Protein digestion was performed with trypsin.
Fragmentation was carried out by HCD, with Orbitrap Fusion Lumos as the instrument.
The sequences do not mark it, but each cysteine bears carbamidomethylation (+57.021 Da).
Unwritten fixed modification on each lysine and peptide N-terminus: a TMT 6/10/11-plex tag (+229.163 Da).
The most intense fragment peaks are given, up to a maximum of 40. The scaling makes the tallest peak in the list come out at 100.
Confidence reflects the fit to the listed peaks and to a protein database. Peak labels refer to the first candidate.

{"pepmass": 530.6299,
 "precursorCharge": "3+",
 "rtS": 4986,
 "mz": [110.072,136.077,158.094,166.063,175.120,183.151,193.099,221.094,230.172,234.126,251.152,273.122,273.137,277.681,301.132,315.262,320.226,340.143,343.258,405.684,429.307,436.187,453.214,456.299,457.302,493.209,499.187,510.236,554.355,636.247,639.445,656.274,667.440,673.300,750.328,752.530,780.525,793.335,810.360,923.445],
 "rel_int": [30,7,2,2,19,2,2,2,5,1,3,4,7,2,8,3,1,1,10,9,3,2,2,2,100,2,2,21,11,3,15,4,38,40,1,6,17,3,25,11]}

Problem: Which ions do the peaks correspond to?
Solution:
mz,ion
110.072,imm. H
136.077,imm. Y
158.094,y1-NH3
175.120,y1
193.099,YG-CO internal
221.094,YG internal
230.172,tag ion
251.152,IH internal
273.122,y2-NH3
273.137,HY-CO internal
301.132,HY internal
315.262,a1
343.258,b1
405.684,y6(2+)
429.307,a2
436.187,y3-NH3
453.214,y3
457.302,b2
493.209,y4-NH3
499.187,YGYD internal
510.236,y4
554.355,b3
639.445,a4
656.274,y5-NH3
667.440,b4
673.300,y5
752.530,a5
780.525,b5
793.335,y6-NH3
810.360,y6
923.445,y7

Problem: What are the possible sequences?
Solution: LNPLIHYGYDR
Probability correct: 0.99
Could also be: none

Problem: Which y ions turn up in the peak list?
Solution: y1, y3, y4, y5, y6 and y7.

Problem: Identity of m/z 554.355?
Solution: Peak m/z 554.355 -> b3: the first 3 residues (LNP), charge 1+.